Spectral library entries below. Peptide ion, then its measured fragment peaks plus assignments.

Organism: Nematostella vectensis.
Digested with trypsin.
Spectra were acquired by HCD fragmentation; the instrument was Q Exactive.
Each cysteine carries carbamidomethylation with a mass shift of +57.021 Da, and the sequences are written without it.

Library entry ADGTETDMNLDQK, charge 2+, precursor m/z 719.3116
1094.467 <169>
1093.478 <255> [y9]
1075.470 <81> [y9-H2O]
964.439 <677> [y8]
949.454 <95>
863.392 <283> [y7]
748.365 <202> [y6]
705.339 <248>
669.916 <473>
669.414 <248>
617.326 <111> [y5]
601.370 <227>
583.365 <90>
503.278 <191> [y4]
502.304 <177>
438.161 <86>
390.197 <412> [y3]
345.142 <182> [b4]
327.128 <193> [b4-H2O]
309.119 <112>
299.136 <195>
275.171 <441> [y2]
270.108 <180>
258.144 <418> [y2-NH3]
257.161 <250> [y2-H2O]
256.093 <83>
244.093 <178> [b3]
240.135 <100>
187.071 <371> [b2]
169.097 <245>
159.077 <319> [a2]
147.112 <342> [y1]
141.102 <80>
141.066 <370>
136.076 <98>
130.086 <282> [y1-NH3]
129.102 <999> [y1-H2O]
110.071 <250>
102.055 <178> [E immonium]
101.071 <93> [Q immonium]
ID confidence: 99%